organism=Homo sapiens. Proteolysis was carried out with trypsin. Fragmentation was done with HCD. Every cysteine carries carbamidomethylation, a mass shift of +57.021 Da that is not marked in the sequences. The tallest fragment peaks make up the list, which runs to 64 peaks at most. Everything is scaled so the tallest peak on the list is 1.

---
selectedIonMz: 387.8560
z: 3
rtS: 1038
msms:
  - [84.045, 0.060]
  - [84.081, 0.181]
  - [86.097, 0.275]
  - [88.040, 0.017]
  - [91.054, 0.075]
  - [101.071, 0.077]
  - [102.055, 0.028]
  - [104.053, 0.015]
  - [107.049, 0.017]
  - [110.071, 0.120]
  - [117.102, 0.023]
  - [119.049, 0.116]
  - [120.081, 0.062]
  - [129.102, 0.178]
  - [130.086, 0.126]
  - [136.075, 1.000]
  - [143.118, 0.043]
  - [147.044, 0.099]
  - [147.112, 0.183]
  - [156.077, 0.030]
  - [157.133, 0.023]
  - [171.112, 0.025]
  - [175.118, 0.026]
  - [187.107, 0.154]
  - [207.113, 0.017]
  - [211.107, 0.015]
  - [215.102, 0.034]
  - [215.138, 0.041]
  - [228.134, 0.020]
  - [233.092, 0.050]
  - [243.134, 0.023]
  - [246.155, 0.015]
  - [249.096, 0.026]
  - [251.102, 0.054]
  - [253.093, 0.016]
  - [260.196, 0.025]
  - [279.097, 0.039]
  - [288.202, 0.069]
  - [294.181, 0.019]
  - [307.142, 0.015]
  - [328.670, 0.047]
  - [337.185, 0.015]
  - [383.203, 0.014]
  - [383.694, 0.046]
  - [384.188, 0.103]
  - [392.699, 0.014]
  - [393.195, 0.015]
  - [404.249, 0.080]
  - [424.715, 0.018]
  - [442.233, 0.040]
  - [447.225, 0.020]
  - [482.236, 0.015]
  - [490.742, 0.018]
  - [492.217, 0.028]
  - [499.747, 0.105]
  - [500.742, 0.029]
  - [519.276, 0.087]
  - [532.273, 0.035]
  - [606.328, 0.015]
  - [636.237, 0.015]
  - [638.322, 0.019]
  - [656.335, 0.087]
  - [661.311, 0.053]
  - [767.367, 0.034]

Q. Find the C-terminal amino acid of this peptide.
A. Lysine (K).

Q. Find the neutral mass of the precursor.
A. Using (m/z − 1.00728) × 3, the mass is 1160.546 Da.

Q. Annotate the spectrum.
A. immonium Q-NH3 (84.05); immonium K-NH3 (84.08); immonium L/I (86.10); immonium D (88.04); immonium Q (101.07); immonium H (110.07); y(1)-H2O (129.10); y(1)-NH3 (130.09); immonium Y (136.08); y(1) (147.11); internal-DV-CO (187.11); internal-DV (215.10); internal-VQ (228.13); a(2) (251.10); internal-HN[Deamidated] (253.09); y(2) (260.20); b(2) (279.10); y(6)²⁺ (328.67); y(7)-H2O²⁺ (383.69); y(7)-NH3²⁺ (384.19); y(7)²⁺ (392.70); y(4) (404.25); y(8)²⁺ (442.23); y(9)-H2O²⁺ (490.74); y(9)²⁺ (499.75); y(5) (519.28); y(6)-H2O (638.32); y(6) (656.34); y(7)-NH3 (767.37)

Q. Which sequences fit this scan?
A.
* YDVQHN[Deamidated]GSLK, probability 99%

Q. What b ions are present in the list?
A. b2.